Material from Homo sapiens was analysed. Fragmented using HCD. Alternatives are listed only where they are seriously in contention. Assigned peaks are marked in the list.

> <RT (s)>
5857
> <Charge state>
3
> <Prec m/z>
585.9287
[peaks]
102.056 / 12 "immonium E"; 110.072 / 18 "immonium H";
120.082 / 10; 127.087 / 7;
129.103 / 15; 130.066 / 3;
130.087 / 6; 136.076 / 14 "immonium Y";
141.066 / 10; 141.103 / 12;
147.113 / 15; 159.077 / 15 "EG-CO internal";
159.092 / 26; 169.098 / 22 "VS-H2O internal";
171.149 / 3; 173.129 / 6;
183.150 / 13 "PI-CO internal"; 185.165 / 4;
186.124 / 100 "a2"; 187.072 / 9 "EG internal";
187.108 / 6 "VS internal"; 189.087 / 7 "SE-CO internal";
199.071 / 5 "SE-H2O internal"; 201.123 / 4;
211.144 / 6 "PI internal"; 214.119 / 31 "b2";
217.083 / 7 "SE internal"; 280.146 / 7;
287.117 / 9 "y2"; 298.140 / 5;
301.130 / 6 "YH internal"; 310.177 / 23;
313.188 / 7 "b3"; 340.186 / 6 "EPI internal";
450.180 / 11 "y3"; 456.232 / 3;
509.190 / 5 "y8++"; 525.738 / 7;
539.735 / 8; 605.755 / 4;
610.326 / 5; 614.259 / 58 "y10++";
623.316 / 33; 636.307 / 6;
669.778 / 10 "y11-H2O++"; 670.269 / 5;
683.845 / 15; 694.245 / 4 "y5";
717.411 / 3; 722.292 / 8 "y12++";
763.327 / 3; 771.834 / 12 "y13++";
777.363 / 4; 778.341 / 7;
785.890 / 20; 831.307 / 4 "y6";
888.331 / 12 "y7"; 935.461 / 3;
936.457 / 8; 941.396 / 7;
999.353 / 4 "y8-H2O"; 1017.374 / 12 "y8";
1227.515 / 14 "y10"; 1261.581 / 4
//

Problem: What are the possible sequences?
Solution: NVVSEPIEGHEDYHM
ID confidence: 0.99
Other candidates: n/a